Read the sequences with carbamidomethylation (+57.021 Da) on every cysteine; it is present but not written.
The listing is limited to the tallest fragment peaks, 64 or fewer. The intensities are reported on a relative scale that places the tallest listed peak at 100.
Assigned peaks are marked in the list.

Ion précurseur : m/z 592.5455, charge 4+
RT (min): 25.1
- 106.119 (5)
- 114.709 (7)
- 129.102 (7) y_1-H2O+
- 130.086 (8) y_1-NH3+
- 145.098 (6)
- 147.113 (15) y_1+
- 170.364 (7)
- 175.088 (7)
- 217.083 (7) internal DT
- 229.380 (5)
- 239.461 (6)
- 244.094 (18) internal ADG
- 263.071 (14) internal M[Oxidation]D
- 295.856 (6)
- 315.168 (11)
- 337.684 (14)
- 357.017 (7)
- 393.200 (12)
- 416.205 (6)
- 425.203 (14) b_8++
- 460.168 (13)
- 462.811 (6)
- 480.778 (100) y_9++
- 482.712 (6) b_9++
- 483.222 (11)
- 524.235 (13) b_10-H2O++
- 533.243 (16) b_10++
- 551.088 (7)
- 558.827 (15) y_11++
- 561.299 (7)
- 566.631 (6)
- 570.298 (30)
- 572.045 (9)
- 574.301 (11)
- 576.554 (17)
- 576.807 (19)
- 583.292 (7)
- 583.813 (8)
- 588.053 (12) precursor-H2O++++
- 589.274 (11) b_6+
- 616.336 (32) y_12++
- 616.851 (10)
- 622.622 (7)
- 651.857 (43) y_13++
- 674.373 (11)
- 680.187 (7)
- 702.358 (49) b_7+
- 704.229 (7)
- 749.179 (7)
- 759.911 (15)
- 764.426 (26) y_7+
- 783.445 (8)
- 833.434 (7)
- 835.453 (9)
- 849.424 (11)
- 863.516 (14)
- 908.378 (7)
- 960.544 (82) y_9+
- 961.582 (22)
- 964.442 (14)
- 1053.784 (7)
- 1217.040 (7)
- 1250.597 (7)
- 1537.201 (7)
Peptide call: GSNRSSLM[Oxidation]DTADGVPVSSRVSTK
Conf.: 90%
Could also be: none
Chemical formula: C94H163N31O38S
Precursor error: +1.4 ppm
Bonds covered: 10 of 22
From protein: Disco-interacting protein 2 homolog B (DIP2B, Q9P265)

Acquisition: The sample derives from Homo sapiens. Enzyme used for proteolysis: trypsin. MS2 fragmentation method: HCD.